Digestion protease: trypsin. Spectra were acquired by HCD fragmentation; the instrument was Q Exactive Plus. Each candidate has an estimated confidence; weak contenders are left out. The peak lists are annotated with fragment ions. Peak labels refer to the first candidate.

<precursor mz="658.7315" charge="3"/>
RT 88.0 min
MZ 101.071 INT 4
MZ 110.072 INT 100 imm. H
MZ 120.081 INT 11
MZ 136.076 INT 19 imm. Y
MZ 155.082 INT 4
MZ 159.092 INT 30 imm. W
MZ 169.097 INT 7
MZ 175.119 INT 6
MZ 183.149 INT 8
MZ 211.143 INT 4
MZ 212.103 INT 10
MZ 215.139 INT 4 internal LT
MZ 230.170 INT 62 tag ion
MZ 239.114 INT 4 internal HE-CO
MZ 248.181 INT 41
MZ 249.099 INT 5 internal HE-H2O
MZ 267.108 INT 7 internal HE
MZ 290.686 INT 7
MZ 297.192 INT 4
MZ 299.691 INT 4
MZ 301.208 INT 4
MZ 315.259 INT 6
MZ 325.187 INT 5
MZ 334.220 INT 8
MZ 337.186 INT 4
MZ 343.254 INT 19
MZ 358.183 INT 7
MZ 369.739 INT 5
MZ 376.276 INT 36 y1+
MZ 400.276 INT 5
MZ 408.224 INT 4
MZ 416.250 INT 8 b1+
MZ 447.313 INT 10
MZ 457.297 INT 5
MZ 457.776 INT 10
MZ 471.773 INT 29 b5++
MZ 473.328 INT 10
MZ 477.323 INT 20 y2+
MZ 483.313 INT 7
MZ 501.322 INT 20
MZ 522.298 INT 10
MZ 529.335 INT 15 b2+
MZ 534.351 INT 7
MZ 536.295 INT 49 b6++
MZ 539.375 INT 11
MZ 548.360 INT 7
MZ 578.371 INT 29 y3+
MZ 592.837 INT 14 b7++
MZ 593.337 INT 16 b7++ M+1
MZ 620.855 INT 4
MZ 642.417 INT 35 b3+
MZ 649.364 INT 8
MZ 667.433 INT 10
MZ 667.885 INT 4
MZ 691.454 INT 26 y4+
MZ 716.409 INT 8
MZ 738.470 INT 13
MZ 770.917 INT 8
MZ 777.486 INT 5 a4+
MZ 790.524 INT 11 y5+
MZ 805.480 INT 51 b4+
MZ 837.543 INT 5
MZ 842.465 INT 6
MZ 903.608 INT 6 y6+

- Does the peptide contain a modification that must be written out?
  Yes, this peptide carries a TMT 6/10/11-plex tag on the N-terminus and a TMT 6/10/11-plex tag on K12.

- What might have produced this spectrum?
  [TMT6plex]-WLLYHELVLTTK[TMT6plex]
Confidence in the match: 99%